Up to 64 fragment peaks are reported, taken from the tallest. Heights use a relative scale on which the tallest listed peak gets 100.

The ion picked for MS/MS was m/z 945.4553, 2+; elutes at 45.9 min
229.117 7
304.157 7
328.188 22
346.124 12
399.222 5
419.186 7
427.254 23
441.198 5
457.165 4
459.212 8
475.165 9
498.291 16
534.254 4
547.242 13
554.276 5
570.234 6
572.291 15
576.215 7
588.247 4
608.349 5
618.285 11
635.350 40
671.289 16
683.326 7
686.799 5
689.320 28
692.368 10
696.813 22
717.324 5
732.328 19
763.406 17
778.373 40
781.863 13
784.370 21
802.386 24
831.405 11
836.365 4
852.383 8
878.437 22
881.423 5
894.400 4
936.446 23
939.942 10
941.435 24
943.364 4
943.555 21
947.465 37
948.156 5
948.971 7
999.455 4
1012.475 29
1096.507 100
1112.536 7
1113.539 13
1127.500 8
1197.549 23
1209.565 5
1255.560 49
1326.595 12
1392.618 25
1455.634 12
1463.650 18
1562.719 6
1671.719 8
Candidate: DLVVAHGADAYPFTEER
Estimated probability: 99%
Mods: none; Elemental formula: C84H124N22O28; Error: +0.3 ppm; Explained intensity: 48%; Bonds covered: 12 of 16; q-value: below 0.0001; Order not fixed by the main ion series: D1-L2, P12-F13, T14-E15, E16-R17
Fragment annotation: 304.157: y2, 534.254: y4, 778.373: y6, 941.435: y7, 1012.475: y8, 1127.500: y9, 1255.560: y11, 1392.618: y12, 696.813: y12^2, 1463.650: y13, 732.328: y13^2, 1562.719: y14, 781.863: y14^2, 831.405: y15^2, 229.117: b2, 328.188: b3, 427.254: b4, 498.291: b5, 635.350: b6, 692.368: b7, 763.406: b8, 878.437: b9, 1112.536: b11, 936.446: parent-18^2

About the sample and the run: The sample was sourced from Arabidopsis thaliana. Conditions of this sample: extract: IgG bead affinity purification, in-gel tryptic digest. Enzyme used for proteolysis: trypsin. Acquisition was done on maXis.